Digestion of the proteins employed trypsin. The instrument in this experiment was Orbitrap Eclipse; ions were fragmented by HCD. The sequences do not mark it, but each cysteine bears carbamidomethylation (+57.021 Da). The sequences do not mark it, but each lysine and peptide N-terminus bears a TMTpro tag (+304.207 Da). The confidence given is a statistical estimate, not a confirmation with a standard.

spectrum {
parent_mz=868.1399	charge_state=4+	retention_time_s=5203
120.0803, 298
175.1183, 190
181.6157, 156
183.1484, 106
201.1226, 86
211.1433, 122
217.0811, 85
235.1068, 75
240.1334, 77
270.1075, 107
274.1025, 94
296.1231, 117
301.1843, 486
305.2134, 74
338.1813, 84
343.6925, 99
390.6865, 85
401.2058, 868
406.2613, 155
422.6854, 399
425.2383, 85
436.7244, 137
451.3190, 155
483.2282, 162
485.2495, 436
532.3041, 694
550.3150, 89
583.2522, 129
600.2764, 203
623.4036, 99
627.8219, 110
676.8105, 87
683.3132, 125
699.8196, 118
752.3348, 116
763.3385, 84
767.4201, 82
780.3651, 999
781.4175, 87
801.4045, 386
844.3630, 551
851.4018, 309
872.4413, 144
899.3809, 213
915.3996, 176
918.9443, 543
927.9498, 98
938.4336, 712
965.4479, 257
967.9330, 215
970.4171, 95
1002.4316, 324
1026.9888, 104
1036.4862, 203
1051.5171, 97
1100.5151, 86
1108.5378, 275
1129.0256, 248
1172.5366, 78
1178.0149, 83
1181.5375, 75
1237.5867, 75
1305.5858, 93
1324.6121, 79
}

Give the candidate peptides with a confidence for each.
#1 TGS(+79.97)PGDAPERPPLCDFSEGLSAPM(+15.99)DFYR (0.99)

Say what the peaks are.
mz,ion
120.0803,imm F
175.1183,y1
183.1484,internal PL-CO
201.1226,internal LS
211.1433,internal PL
217.0811,internal SE
235.1068,internal FS
270.1075,internal PGD
274.1025,internal SEG
305.2134,whole tag
338.1813,y2
390.6865,y6-CH4SO^2
406.2613,b1
422.6854,y6^2
485.2495,y3
532.3041,b3-H3PO4
583.2522,y4-NH3
600.2764,y4
627.8219,b10-H3PO4^2
676.8105,b10^2
683.3132,y5-CH4SO
780.3651,y6-CH4SO
781.4175,b13-H3PO4^2
801.4045,b6-H3PO4
844.3630,y6
851.4018,y7-CH4SO
872.4413,b7-H3PO4
899.3809,b6
915.3996,y7
918.9443,b15-H3PO4^2
938.4336,y8-CH4SO
967.9330,b15^2
970.4171,b7
1002.4316,y8
1051.5171,y9-CH4SO
1100.5151,b18-H3PO4^2
1108.5378,y10-CH4SO
1129.0256,b19-H3PO4^2
1172.5366,y10
1178.0149,b19^2
1237.5867,y11-CH4SO
1324.6121,y12-CH4SO

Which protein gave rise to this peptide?
Pleckstrin homology domain-containing family M member 2 (PLEKHM2, Q8IWE5), residues 439 to 466.

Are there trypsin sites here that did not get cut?
None.

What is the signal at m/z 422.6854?
mz=422.6854; ion=y6^2; description=the last 6 residues (PMDFYR), charge 2+

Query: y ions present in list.
y1, y2, y3, y4, y6, y7, y8 and y10.